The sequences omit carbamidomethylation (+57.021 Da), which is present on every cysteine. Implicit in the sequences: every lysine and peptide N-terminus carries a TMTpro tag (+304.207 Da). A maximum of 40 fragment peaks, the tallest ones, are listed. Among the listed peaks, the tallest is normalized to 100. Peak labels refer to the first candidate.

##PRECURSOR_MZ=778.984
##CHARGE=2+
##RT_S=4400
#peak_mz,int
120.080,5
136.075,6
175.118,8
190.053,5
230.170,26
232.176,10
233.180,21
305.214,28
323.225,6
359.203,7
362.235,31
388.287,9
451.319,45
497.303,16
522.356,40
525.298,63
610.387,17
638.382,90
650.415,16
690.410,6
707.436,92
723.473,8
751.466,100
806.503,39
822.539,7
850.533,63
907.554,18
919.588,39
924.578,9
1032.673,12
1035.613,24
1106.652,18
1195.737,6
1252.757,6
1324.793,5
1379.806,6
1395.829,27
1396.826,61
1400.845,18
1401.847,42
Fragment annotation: {"y1 +K": 451.319, "y2 +A": 522.356, "y3 +Q": 650.415, "y4 +G": 707.436, "y5 +V": 806.503, "y6 +L": 919.588, "y7 +I": 1032.673, "y8 +Y": 1195.737, "b1 +G": 362.235, "b2 +Y": 525.298, "b3 +I": 638.382, "b4 +L": 751.466, "b5 +V": 850.533, "b6 +G": 907.554, "b7 +Q": 1035.613, "b8 +A": 1106.652, "y4-NH3": 690.410, "a2": 497.303, "a3": 610.387, "a4": 723.473, "a5": 822.539, "immonium Y": 136.075, "tag ion": 305.214}
Top hit: GYILVGQAK - 99%
Formula: C60[13C]14H123N13[15N]4O18
Explained intensity: 74%
Bonds covered: 8 of 8
Source protein: C4b-binding protein alpha chain (C4BPA, P04003)
Protein positions: 457-465
Organism: Homo sapiens
Precursor neutral mass: 1555.953 Da

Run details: The biological source of the sample is Homo sapiens. The peptides come from proteins digested with trypsin. Mass spectrometer Orbitrap Exploris 480, fragmentation HCD.